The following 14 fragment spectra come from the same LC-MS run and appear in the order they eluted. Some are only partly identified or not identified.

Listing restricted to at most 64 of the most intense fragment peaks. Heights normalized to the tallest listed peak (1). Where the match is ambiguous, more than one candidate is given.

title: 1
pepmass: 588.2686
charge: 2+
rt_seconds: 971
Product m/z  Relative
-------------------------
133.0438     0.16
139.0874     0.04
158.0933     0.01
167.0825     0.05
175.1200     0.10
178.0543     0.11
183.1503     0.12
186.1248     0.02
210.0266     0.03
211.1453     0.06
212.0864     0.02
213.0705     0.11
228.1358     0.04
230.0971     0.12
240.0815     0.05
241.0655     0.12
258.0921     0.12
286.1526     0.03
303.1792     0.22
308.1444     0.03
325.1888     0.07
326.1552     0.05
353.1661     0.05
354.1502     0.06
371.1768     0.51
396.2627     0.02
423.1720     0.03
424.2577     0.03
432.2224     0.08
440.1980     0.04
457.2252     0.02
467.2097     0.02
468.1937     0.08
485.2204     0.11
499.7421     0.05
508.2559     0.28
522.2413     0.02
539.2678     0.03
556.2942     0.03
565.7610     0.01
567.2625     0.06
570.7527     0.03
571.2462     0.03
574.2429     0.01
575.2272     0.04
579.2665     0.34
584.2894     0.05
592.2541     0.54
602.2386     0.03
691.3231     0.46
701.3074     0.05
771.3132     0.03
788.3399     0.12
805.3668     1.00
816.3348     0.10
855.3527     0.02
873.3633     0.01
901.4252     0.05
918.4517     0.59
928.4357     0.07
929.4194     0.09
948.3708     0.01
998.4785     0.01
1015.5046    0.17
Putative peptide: C[Carbamidomethyl]PLNVC[Carbamidomethyl]EQR [secure, 99%]
Intensity explained: 82% | Order not fixed by the main ion series: none
Marked peaks: y1 = 175.12; y2 = 303.18; y3 = 432.22; y4 = 592.25; y5 = 691.32; y6 = 805.37; y7 = 918.45; y8 = 1015.50; y8²⁺ = 508.26; b2 = 258.09; b3 = 371.18; b4 = 485.22; b5 = 584.29; b7 = 873.36; y1-NH3 = 158.09; y2-NH3 = 286.15; y4-H2O = 574.24; y4-NH3 = 575.23; y6-NH3 = 788.34; y7-NH3 = 901.43; y8-NH3 = 998.48; y8-NH3²⁺ = 499.74; b2-H2O = 240.08; b3-H2O = 353.17; b4-H2O = 467.21; b4-NH3 = 468.19; b5-NH3 = 567.26; b7-H2O = 855.35; a1 = 133.04; a2 = 230.10; a4 = 457.23; a5 = 556.29; precursor-H2O²⁺ = 579.27; internal PL-CO = 183.15; internal PL = 211.15; internal LN = 228.14; internal PLN = 325.19; internal PLNV = 424.26

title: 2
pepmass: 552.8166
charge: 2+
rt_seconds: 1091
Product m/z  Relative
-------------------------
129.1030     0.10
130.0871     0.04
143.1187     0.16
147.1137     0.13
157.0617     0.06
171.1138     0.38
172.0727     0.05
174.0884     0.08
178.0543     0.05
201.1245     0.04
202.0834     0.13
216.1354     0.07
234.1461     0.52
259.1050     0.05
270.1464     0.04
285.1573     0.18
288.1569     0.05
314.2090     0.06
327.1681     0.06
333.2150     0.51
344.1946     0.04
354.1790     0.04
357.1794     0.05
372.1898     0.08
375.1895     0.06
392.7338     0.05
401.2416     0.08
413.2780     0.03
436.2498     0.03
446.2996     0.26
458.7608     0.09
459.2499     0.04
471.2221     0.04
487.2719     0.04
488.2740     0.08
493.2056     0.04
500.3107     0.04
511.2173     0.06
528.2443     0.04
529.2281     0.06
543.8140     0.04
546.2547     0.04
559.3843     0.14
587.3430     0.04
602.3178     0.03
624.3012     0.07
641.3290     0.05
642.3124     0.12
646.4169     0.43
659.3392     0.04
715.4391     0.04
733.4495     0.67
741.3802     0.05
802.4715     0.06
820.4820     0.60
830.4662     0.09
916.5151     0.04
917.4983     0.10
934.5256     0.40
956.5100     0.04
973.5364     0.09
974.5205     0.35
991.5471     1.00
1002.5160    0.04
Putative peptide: LGNSSSLIVSK [secure, 99%]
Intensity explained: 89% | Order not fixed by the main ion series: none
Marked peaks: y1 = 147.11; y2 = 234.15; y3 = 333.22; y4 = 446.30; y5 = 559.38; y6 = 646.42; y7 = 733.45; y8 = 820.48; y9 = 934.53; y10 = 991.55; b2 = 171.11; b3 = 285.16; b4 = 372.19; b6 = 546.25; b7 = 659.34; y1-H2O = 129.10; y1-NH3 = 130.09; y2-H2O = 216.14; y7-H2O = 715.44; y8-H2O = 802.47; y9-H2O = 916.52; y9-NH3 = 917.50; y9-H2O²⁺ = 458.76; y9-NH3²⁺ = 459.25; y10-H2O = 973.54; y10-NH3 = 974.52; y10-H2O²⁺ = 487.27; b4-H2O = 354.18; b6-H2O = 528.24; b6-NH3 = 529.23; b7-H2O = 641.33; b7-NH3 = 642.31; a2 = 143.12; a4 = 344.19; precursor-H2O²⁺ = 543.81; internal GN = 172.07; internal NS-CO = 174.09; internal SL = 201.12; internal NS = 202.08; internal GNS = 259.11; internal SSL-H2O = 270.15; internal SSL = 288.16; internal SLI = 314.21; internal SSSL = 375.19; internal SSLI = 401.24; internal SLIV = 413.28

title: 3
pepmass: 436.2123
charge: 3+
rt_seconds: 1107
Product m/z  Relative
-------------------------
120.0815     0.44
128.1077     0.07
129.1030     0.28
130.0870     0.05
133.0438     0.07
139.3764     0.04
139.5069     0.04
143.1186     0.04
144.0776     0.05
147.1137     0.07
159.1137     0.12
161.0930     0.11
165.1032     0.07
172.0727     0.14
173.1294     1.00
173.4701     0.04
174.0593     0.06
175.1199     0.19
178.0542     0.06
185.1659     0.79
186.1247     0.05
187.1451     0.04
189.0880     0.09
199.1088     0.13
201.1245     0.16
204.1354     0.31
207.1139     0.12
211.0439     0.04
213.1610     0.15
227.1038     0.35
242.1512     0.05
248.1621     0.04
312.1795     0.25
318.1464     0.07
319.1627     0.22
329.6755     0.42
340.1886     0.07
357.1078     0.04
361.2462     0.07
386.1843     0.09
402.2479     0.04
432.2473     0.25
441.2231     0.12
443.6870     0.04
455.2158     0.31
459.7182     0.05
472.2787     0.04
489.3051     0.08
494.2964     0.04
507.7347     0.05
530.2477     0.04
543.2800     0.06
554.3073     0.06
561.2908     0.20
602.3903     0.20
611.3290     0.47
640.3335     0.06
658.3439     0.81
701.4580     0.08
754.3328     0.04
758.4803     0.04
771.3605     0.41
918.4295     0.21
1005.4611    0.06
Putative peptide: TVTSFC[Carbamidomethyl]GLEHR [secure, 99%]
Intensity explained: 35% | Order not fixed by the main ion series: T1-V2
Marked peaks: y1 = 175.12; y2 = 312.18; y3 = 441.22; y4 = 554.31; y5 = 611.33; y6 = 771.36; y6²⁺ = 386.18; y7 = 918.43; y7²⁺ = 459.72; y8 = 1005.46; b2 = 201.12; y6-NH3 = 754.33; a2 = 173.13; imm. F = 120.08; imm. C(cam) = 133.04

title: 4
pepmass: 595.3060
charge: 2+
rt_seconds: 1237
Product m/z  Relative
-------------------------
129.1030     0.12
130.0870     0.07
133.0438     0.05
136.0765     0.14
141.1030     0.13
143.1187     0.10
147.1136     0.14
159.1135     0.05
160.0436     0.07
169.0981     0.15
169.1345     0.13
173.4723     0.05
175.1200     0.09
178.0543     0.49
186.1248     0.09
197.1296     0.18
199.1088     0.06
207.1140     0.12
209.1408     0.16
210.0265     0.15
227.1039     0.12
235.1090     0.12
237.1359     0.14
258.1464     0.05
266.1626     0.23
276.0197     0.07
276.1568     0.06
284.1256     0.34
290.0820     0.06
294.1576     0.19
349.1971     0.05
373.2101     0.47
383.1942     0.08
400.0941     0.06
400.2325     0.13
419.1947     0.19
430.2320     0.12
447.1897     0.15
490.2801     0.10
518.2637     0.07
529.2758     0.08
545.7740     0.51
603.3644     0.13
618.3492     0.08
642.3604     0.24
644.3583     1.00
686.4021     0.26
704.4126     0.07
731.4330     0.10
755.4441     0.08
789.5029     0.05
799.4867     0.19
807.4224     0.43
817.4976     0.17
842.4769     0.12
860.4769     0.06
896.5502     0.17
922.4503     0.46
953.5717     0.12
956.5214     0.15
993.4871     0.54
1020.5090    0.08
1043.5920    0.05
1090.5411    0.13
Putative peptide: VPADYPVIC[Carbamidomethyl]R [secure, 99%]
Intensity explained: 40% | Order not fixed by the main ion series: P6-C9
Marked peaks: y1 = 175.12; y5 = 644.36; y6 = 807.42; y7 = 922.45; y8 = 993.49; y9 = 1090.54; y9²⁺ = 545.77; b2 = 197.13; b4 = 383.19; a2 = 169.13; internal PAD = 284.13; internal PADY = 447.19; imm. C(cam) = 133.04; imm. Y = 136.08
Apparently also in the isolation window: AYNSLLEPQR, 2+, precursor 595.81. Ions: b2 = 235.11; y3 = 400.23; y4 = 529.28; y5 = 642.36; y6 = 755.44; y7 = 842.48; y8 = 956.52

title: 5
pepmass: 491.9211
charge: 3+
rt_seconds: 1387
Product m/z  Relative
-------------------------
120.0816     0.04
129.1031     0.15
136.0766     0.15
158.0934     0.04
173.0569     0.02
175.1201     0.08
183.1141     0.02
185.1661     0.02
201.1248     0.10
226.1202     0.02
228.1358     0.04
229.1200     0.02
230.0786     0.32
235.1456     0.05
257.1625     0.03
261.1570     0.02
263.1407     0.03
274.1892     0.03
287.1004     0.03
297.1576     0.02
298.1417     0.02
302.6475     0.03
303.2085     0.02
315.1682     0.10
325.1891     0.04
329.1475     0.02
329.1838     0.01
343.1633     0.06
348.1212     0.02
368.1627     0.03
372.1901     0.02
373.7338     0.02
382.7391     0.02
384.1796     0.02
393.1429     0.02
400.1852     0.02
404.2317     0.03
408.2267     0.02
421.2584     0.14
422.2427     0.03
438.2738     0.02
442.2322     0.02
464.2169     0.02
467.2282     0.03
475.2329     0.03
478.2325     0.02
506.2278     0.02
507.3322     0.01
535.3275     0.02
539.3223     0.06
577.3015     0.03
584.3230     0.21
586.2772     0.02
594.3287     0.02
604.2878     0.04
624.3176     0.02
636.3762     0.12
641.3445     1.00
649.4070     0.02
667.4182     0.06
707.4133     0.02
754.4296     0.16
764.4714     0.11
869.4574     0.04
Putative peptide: HTVEHYLSVFNK [probable, 90%]
Intensity explained: 15% | Order not fixed by the main ion series: H1-E4, S8-V9, N11-K12
Marked peaks: y2 = 261.16; y3 = 408.23; y5 = 594.33; y6 = 707.41; b4 = 467.23; b5 = 604.29; b5²⁺ = 302.65; b6²⁺ = 384.18; y1-H2O = 129.10; y5-NH3 = 577.30; b5-H2O = 586.28; b8-H2O²⁺ = 475.23; imm. F = 120.08; imm. Y = 136.08
Apparently also in the isolation window: GGDLGYFVR, 2+, precursor 492.25. Ions: y1 = 175.12; b3 = 230.08; y2 = 274.19; b4 = 343.16; b5 = 400.19; y3 = 421.26; y4 = 584.32; y5 = 641.34; y6 = 754.43; y7 = 869.46

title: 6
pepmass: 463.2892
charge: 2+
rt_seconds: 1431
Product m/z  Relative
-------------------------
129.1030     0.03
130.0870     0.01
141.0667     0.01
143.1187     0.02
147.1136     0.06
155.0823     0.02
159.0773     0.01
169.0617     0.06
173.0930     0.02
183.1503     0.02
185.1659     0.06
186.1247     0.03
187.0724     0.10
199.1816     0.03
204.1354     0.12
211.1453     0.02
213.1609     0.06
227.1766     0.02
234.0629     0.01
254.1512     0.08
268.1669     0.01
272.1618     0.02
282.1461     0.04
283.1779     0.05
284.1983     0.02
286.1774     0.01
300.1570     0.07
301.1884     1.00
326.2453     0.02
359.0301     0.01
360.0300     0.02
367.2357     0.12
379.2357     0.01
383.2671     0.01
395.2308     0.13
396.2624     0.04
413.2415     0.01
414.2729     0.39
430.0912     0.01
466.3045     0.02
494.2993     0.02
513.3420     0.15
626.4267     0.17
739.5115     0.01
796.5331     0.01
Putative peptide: EGILVLPGK [secure, 99%]
Intensity explained: 93% | Order not fixed by the main ion series: none
Marked peaks: y1 = 147.11; y2 = 204.14; y3 = 301.19; y4 = 414.27; y5 = 513.34; y6 = 626.43; y7 = 739.51; y8 = 796.53; b2 = 187.07; b3 = 300.16; b4 = 413.24; y1-H2O = 129.10; y1-NH3 = 130.09; y2-H2O = 186.12; y3-H2O = 283.18; y4-H2O = 396.26; b2-H2O = 169.06; b3-H2O = 282.15; b4-H2O = 395.23; b5-H2O = 494.30; a2 = 159.08; a3 = 272.16; internal PG = 155.08; internal LP-CO = 183.15; internal LV-CO = 185.17; internal IL-CO = 199.18; internal LP = 211.15; internal LV = 213.16; internal IL = 227.18; internal LPG = 268.17; internal GIL = 284.20; internal ILV = 326.25; internal VLPG = 367.24; internal GILV = 383.27

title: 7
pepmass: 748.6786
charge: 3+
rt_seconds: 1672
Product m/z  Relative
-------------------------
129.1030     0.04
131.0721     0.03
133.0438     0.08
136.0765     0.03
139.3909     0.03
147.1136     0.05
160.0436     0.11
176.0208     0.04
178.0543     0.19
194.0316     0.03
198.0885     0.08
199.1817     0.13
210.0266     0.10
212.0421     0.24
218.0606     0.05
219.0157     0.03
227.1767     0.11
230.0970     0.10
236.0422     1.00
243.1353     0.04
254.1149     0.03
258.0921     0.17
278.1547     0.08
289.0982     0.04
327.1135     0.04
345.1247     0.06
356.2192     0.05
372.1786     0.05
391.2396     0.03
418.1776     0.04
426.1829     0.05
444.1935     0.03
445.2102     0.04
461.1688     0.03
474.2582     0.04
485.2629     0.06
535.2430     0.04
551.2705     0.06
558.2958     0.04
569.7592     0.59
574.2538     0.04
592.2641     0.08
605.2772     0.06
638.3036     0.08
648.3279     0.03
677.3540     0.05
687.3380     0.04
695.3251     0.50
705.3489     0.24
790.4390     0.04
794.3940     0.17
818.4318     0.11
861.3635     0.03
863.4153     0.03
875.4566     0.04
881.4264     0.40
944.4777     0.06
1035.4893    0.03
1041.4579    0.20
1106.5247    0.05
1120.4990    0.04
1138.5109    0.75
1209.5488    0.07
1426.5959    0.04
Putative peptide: ILEEYGIGC[Carbamidomethyl]APC[Carbamidomethyl]SVGSC[Carbamidomethyl]LMK [secure, 99%]
Intensity explained: 68% | Order not fixed by the main ion series: none
Marked peaks: y1 = 147.11; y2 = 278.15; y3 = 391.24; y4 = 551.27; y5 = 638.30; y6 = 695.33; y7 = 794.39; y8 = 881.43; y9 = 1041.46; y10 = 1138.51; y10²⁺ = 569.76; y11 = 1209.55; y11²⁺ = 605.28; y13 = 1426.60; b2 = 227.18; b3 = 356.22; b4 = 485.26; b5 = 648.33; b6 = 705.35; b7 = 818.43; b8 = 875.46; b9 = 1035.49; b10 = 1106.52; y1-H2O = 129.10; y8-H2O = 863.42; y10-H2O = 1120.50; b6-H2O = 687.34; a2 = 199.18; a6 = 677.35; a7 = 790.44; internal GC[Carbamidomethyl] = 218.06; internal PC[Carbamidomethyl]-CO = 230.10; internal LE = 243.14; internal PC[Carbamidomethyl] = 258.09; internal GC[Carbamidomethyl]A = 289.10; internal PC[Carbamidomethyl]S-H2O = 327.11; internal PC[Carbamidomethyl]S = 345.12; internal LEE = 372.18; internal GSC[Carbamidomethyl]L = 418.18; internal PC[Carbamidomethyl]SV = 444.19; internal LEEY = 535.24; imm. C(cam) = 133.04; imm. Y = 136.08

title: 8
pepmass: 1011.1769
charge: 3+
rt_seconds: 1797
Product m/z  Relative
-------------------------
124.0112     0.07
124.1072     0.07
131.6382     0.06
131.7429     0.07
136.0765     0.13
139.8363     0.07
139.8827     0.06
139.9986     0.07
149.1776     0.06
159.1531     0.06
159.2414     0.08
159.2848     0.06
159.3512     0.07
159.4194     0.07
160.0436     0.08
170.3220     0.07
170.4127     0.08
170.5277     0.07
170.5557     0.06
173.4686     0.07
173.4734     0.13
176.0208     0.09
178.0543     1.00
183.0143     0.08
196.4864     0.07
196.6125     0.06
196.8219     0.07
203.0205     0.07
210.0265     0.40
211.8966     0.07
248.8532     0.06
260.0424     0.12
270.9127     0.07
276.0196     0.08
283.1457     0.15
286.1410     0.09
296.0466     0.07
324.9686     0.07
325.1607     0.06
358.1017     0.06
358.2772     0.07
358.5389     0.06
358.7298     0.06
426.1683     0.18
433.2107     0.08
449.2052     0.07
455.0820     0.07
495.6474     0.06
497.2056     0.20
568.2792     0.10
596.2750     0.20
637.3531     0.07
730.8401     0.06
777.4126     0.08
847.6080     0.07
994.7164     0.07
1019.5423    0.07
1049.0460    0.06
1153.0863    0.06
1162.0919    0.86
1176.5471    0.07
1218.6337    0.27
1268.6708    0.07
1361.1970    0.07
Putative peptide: YFDAVIPEYSEKDDVLKEISQNTLSK [probable, 90%]
Intensity explained: 35% | Order not fixed by the main ion series: Y1-F2, P7-E8, Y9-K17, E18-I19, S20-K26
Marked peaks: y7 = 777.41; y9 = 1019.54; y18²⁺ = 1049.05; y20²⁺ = 1162.09; y21²⁺ = 1218.63; y24²⁺ = 1361.20; b3 = 426.17; b4 = 497.21; b5 = 596.28; y20-H2O²⁺ = 1153.09; a2 = 283.15; a5 = 568.28; internal DAV = 286.14; internal FDAV = 433.21; imm. Y = 136.08

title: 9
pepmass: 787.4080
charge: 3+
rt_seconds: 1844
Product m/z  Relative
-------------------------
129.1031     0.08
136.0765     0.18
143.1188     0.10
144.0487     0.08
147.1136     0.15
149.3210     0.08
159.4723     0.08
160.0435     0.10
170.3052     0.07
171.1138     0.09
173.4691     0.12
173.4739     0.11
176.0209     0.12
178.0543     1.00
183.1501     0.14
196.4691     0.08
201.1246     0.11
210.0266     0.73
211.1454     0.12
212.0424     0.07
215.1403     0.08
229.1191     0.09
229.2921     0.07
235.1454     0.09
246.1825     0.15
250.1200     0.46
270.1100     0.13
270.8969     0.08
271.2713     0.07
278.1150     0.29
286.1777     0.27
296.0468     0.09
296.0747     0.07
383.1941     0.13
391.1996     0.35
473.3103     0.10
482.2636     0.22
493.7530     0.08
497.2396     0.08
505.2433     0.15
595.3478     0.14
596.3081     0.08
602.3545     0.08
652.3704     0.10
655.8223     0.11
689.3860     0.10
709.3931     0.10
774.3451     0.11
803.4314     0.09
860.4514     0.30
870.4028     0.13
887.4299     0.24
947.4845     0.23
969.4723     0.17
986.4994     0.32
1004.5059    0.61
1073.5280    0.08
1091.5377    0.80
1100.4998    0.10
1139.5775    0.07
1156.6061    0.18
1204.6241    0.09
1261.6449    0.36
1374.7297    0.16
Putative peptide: NYLNPGDLVIGISGSGNSENIVK [secure, 99%]
Intensity explained: 62% | Order not fixed by the main ion series: N1-Y2, P5-D7, N20-I21
Marked peaks: y1 = 147.11; y2 = 246.18; y4 = 473.31; y5 = 602.35; y6 = 689.39; y7 = 803.43; y8 = 860.45; y9 = 947.48; y10 = 1004.51; y11 = 1091.54; y12 = 1204.62; y13 = 1261.64; y14 = 1374.73; b2 = 278.12; b3 = 391.20; b4 = 505.24; b7 = 774.35; b8 = 887.43; b9 = 986.50; b11 = 1156.61; y1-H2O = 129.10; y10-H2O²⁺ = 493.75; y11-H2O = 1073.53; b8-NH3 = 870.40; b9-NH3 = 969.47; b11-NH3 = 1139.58; a2 = 250.12; internal IG-CO = 143.12; internal IG = 171.11; internal IS = 201.12; internal DL = 229.12; internal PGD = 270.11; internal PGDL = 383.19; internal PGDLV = 482.26; internal PGDLVI = 595.35; imm. Y = 136.08

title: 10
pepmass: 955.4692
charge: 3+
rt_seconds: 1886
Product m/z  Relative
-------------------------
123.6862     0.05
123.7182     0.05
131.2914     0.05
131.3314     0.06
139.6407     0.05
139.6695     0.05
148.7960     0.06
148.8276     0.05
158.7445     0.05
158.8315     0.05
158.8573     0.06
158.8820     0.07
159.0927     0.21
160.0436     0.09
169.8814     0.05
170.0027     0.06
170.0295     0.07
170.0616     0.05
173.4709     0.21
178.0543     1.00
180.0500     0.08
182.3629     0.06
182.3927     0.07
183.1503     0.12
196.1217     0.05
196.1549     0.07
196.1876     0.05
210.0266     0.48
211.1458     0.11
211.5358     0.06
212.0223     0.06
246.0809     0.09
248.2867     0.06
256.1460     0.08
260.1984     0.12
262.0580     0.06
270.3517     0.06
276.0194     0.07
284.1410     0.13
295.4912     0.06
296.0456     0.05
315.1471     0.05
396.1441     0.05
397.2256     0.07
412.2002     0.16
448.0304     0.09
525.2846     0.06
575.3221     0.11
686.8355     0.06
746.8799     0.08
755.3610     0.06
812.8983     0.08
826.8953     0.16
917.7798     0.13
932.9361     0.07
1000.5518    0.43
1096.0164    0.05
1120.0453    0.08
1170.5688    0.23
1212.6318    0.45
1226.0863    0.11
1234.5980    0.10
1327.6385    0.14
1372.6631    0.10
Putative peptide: LPWQTSEDTLLAHC[Carbamidomethyl]PDPTGAVWELK [probable, 90%]
Intensity explained: 48% | Order not fixed by the main ion series: S6-A12, P15-D16, P17-A20, W22-E23, L24-K25
Marked peaks: y2 = 260.20; y4 = 575.32; y9 = 1000.55; y11 = 1212.63; y12 = 1372.66; y12²⁺ = 686.84; y13²⁺ = 755.36; y20²⁺ = 1120.05; y21²⁺ = 1170.57; y22²⁺ = 1234.60; y23²⁺ = 1327.64; y24³⁺ = 917.78; b2 = 211.15; b3 = 397.23; b4 = 525.28; b13²⁺ = 746.88; b14²⁺ = 826.90; b16²⁺ = 932.94; b20²⁺ = 1096.02; y22-NH3²⁺ = 1226.09; a2 = 183.15; internal PW-CO = 256.15; internal PW = 284.14; internal WQ = 315.15; internal PWQ = 412.20; imm. W = 159.09

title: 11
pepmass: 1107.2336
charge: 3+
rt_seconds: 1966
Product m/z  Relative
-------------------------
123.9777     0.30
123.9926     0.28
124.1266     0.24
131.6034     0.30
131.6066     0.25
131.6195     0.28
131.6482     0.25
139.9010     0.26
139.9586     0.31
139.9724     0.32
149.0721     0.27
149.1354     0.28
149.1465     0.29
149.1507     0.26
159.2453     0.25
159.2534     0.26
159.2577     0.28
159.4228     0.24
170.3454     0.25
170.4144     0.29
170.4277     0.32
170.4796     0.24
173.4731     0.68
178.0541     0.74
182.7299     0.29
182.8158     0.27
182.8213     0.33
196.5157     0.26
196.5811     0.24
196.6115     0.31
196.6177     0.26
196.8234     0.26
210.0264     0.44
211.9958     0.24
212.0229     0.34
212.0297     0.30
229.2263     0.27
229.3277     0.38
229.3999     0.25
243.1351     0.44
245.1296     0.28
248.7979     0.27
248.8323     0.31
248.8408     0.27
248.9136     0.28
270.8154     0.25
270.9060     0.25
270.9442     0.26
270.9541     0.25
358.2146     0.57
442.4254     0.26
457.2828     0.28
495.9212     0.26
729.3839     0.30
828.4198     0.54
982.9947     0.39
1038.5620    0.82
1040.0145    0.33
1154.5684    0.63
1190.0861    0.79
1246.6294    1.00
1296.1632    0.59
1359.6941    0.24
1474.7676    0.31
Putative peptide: LEEPFLVLATQNPIEHEGTYPLPEAQLDR [probable, 90%]
Intensity explained: 25% | Order not fixed by the main ion series: L1-E2, P4-L6, V7-A9, T10-Q11, P13-E17, G18-Y20, P21-L22, P23-R29
Marked peaks: y7 = 828.42; y9 = 1038.56; y12 = 1359.69; y17²⁺ = 982.99; y18²⁺ = 1040.01; y20²⁺ = 1154.57; y23²⁺ = 1296.16; y26²⁺ = 1474.77; b2 = 243.14; b6 = 729.38; internal PFL = 358.21; internal PFLV = 457.28

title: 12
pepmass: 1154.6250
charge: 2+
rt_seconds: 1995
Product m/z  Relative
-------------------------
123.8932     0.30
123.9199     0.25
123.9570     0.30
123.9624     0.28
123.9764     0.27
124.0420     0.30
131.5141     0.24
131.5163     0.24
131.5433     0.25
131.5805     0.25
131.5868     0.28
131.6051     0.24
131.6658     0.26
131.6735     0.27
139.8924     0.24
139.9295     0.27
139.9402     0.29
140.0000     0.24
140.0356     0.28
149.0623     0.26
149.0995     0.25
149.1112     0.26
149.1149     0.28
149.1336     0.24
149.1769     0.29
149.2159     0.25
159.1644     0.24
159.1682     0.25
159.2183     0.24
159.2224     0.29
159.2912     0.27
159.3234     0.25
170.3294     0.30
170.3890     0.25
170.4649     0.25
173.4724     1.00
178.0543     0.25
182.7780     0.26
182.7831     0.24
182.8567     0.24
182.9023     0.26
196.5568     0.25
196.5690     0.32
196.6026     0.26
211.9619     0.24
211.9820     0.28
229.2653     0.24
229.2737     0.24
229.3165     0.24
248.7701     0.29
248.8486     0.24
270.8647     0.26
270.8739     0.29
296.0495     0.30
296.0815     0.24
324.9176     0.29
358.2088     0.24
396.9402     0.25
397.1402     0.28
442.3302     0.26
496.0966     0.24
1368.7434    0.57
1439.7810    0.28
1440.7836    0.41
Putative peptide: GVIQSAAELAGGYAAHNLLSLPR [uncertain, 60%]
Marked peaks: y13 = 1368.74; y14 = 1439.78; y14 isotope = 1440.78

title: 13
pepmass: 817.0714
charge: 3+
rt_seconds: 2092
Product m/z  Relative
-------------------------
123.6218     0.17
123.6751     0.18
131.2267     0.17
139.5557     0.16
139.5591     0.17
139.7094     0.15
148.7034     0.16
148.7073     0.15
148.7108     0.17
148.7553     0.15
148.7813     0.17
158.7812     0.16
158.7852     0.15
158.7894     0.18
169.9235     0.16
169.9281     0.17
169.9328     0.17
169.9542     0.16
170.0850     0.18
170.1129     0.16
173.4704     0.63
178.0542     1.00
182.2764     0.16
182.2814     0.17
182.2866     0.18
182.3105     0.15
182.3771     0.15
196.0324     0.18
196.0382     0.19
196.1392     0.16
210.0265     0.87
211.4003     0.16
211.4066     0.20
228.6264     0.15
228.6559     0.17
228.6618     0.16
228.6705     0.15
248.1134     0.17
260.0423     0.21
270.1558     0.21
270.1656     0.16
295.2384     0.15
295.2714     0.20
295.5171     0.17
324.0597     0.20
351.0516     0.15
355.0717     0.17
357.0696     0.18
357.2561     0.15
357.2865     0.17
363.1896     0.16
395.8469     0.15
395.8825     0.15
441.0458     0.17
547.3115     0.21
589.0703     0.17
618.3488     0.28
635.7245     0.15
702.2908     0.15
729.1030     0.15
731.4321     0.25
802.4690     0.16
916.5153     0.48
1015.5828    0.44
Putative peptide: LC[Carbamidomethyl]QDANFNLGSDVVNALALASEK [probable, 90%]
Intensity explained: 16% | Order not fixed by the main ion series: L1-N6, F7-V13, L19-A20, S21-K23
Marked peaks: y3 = 363.19; y5 = 547.31; y6 = 618.35; y7 = 731.43; y8 = 802.47; y9 = 916.52; y10 = 1015.58; b6 = 702.29

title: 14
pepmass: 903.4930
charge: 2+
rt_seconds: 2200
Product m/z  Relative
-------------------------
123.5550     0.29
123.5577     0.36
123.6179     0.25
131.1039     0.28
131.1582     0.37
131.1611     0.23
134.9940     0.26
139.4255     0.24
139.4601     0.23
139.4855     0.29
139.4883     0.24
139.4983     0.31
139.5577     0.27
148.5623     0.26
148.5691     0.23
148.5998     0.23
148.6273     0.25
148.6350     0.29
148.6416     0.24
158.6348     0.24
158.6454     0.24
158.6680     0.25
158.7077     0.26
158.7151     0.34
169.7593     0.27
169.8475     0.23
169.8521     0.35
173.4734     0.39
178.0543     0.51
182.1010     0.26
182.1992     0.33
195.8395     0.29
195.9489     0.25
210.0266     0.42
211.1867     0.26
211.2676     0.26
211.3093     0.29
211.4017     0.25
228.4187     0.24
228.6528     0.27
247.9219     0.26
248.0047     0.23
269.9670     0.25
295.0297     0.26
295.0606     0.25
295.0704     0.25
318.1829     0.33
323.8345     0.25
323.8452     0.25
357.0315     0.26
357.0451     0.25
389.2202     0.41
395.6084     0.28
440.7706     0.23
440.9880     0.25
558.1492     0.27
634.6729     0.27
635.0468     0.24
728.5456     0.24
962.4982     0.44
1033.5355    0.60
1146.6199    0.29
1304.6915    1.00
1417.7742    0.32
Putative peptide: FGIAIGTLAAELTPFER [probable, 90%]
Intensity explained: 18% | Order not fixed by the main ion series: F1-I3, G6-T7, A10-R17
Marked peaks: y8 = 962.50; y9 = 1033.54; y10 = 1146.62; y12 = 1304.69; y13 = 1417.77; b3 = 318.18; b4 = 389.22

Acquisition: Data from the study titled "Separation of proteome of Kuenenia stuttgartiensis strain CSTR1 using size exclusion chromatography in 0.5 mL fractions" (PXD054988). Organism: Candidatus Kuenenia stuttgartensis. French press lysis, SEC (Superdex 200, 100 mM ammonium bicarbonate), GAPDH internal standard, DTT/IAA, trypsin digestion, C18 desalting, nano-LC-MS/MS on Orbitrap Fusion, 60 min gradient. Experimental condition: run type: fraction series; strain: CSTR1; material: cell extract; extract: size exclusion fraction F18 (0.5 mL); fraction: F18. Digest: trypsin. Measured on Orbitrap Fusion (HCD).